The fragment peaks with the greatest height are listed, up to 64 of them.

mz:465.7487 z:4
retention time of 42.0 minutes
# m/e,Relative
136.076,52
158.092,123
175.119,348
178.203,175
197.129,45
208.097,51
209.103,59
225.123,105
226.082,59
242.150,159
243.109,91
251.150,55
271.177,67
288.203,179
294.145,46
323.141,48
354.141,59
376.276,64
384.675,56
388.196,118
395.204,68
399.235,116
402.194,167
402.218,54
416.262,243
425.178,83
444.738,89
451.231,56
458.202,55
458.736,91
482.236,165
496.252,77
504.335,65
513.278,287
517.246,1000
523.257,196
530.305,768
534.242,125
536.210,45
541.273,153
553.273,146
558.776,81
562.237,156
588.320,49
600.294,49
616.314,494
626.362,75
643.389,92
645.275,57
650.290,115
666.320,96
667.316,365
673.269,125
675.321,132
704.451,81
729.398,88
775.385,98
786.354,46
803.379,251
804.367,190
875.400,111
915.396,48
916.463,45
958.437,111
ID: LQSEHAHLEATINQLR
Confidence: 99%
Mods: none
Molecular formula: C79H130N26O26
Theoretical neutral mass: 1858.9650 Da
Error: +0.4 ppm
Source protein: Early endosome antigen 1 (Eea1, Q8BL66)
Position in protein: 258-273
Species: Mus musculus
Neutral mass: 1858.966 Da
Fragment ions:
158.092 y1-NH3
175.119 y1
209.103 internal-HA
225.123 b2-NH3
242.150 b2
243.109 internal-NQ
251.150 internal-HL
271.177 y2-NH3
288.203 y2
354.141 internal-SEH
399.235 y3-NH3
402.194 b7^2+
416.262 y3
425.178 internal-SEHA
451.231 internal-AHLE
458.736 b8^2+
513.278 y4-NH3
523.257 b9^2+
530.305 y4
558.776 b10^2+
600.294 b11-H2O^2+
626.362 y5-NH3
643.389 y5
666.320 b6
775.385 a7
786.354 b7-NH3
803.379 b7
916.463 b8

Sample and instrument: The sample material stems from Mus musculus. Experimental condition: run type: fraction series; material: liver; genotype: Hlcs floxed; time: 24 h fasted; tmt mix: eGFP-injected control and iCre-injected Hlcs liver knockout; fraction: 23. Protease: trypsin. Recorded with HCD fragmentation (instrument: Orbitrap Fusion Lumos).